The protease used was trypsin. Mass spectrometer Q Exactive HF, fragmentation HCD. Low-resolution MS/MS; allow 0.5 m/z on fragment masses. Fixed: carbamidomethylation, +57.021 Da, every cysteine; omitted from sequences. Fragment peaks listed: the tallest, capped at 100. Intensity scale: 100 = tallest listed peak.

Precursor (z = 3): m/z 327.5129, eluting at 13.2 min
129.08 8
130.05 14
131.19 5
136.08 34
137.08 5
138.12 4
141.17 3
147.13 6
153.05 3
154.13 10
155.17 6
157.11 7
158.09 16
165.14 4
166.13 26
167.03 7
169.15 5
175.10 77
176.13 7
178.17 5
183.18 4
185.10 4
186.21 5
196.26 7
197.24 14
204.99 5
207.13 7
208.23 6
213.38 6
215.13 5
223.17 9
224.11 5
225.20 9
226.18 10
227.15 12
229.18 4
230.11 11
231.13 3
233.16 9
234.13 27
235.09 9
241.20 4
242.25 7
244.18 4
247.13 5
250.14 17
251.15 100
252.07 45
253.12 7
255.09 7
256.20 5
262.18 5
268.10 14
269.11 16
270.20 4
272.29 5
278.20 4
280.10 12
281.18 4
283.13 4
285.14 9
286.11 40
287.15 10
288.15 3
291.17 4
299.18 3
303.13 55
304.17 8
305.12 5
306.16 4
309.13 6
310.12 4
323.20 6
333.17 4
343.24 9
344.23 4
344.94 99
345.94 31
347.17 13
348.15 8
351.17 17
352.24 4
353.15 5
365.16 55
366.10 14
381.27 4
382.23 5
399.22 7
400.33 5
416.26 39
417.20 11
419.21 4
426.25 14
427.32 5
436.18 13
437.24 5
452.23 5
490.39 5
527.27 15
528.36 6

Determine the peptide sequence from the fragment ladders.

The 3+ precursor at m/z 327.5129 corresponds to a neutral mass of 979.517 Da.

From a start of water plus a proton (19.018), the y ions read from the C-terminal end:
y1 175.10: +156.08 = R
y2 303.13: +128.03 = K/Q
y3 416.26: +113.13 = L/I
Step from the final y ion to the whole peptide (MH+): 564.26 = a gap that this step does not resolve

b fragments, read from the N-terminus, starting with one proton (1.007):
b2 251.15: +250.14 = possibly H + L/I, or S + Y (order not shown)
b3 365.16: +114.01 = N
b4 436.18: +71.02 = A

From b 436.18, y 416.26 and the neutral mass: 129.09 = E

From these steps alone: (250.14 Da)NAEL(K/Q)R. I and L are not distinguished.

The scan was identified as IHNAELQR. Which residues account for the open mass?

IH accounts for the 250.14 gap (calc. 250.143).
The peptide's calculated mass is 979.520 Da.

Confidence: 99%
Peak assignments:
* 175.10 = y1 +R
* 303.13 = y2 +Q
* 416.26 = y3 +L
* 251.15 = b2 +IH
* 365.16 = b3 +N
* 436.18 = b4 +A
* 158.09 = y1-NH3
* 285.14 = y2-H2O
* 233.16 = b2-H2O
* 223.17 = a2
* 366.10 = b3 isotope
* 417.20 = y3 isotope
* 437.24 = b4 isotope